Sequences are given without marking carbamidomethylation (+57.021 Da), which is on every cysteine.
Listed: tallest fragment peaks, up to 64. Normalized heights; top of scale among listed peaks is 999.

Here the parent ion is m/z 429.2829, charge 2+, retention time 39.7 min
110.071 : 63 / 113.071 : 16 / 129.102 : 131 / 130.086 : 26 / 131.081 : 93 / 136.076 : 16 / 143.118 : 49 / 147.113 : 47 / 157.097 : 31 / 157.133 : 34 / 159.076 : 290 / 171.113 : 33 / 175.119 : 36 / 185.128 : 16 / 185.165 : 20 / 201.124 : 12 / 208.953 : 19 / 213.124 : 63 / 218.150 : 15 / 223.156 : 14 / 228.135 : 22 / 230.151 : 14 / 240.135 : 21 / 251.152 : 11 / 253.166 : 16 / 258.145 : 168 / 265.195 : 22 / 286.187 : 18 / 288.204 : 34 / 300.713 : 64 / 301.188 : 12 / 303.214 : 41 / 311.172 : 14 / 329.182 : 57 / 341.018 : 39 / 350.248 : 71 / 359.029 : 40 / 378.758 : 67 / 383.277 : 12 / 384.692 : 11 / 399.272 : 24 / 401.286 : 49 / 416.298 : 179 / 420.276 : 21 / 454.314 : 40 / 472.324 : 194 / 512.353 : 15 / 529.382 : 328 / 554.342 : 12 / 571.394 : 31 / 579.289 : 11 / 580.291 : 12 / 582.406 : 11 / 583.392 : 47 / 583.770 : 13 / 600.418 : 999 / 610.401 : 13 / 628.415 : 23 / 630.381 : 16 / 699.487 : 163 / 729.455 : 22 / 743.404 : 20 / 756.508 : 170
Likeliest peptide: TGVAIIRK (almost certain)
Modifications: none; Precursor mass error: +2.1 ppm; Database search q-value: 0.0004; Protein match: Chaperonin GroEL (groL, A0A857DKG4); Location: 435-442
Peak identities: 147.113 y1, 303.214 y2, 416.298 y3, 529.382 y4, 265.195 y4^2+, 600.418 y5, 300.713 y5^2+, 699.487 y6, 350.248 y6^2+, 756.508 y7, 378.758 y7^2+, 159.076 b2, 258.145 b3, 329.182 b4, 129.102 y1-18, 130.086 y1-17, 286.187 y2-17, 399.272 y3-17, 512.353 y4-17, 583.392 y5-17, 240.135 b3-18, 311.172 b4-18, 131.081 a2, 230.151 a3, 301.188 a4, 420.276 prec-18^2+, 143.118 internal VA-28, 157.097 internal GV, 157.133 internal AI-28, 171.113 internal VA, 185.128 internal AI, 228.135 internal GVA, 383.277 internal IIR, 454.314 internal AIIR

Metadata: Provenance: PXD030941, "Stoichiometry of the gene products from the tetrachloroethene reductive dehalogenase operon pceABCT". The sample under study is from Dehalobacter restrictus. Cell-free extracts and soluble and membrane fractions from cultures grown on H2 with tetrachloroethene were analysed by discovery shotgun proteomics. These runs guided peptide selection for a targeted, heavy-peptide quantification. Peptides were generated by digestion with trypsin. Fragmentation: HCD; instrument: Orbitrap Exploris 480.